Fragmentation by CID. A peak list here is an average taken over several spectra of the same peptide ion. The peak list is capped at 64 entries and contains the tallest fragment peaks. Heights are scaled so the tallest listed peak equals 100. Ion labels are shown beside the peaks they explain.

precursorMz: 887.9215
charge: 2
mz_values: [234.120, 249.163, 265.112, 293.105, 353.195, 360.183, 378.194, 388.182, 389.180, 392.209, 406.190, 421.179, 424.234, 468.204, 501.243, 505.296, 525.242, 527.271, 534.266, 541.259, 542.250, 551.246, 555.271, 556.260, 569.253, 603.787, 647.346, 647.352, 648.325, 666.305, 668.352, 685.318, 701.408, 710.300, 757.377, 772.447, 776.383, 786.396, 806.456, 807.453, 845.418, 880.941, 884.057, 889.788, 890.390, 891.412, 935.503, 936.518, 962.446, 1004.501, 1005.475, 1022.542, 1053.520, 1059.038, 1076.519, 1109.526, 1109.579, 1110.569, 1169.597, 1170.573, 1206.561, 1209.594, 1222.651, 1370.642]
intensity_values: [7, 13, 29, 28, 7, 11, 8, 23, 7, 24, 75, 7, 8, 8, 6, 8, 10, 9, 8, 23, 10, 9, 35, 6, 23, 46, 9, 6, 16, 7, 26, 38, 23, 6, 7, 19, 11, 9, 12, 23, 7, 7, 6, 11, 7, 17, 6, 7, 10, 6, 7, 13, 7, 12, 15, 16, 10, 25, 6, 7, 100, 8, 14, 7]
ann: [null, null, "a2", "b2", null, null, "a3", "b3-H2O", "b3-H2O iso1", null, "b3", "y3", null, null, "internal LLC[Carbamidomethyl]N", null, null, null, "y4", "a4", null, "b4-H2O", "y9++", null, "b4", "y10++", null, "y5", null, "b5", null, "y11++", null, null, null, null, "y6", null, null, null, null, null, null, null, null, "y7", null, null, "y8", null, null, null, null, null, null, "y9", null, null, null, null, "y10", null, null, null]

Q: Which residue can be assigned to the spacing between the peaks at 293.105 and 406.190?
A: The residue mass of leucine or isoleucine (L/I) is 113.084, which matches the gap of 113.085.

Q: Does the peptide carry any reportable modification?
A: Yes, it has carbamidomethylation on C12.

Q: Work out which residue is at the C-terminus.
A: K, that is, lysine.

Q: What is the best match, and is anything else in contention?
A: EYLYPFADELLC[Carbamidomethyl]NK - almost certain, 99%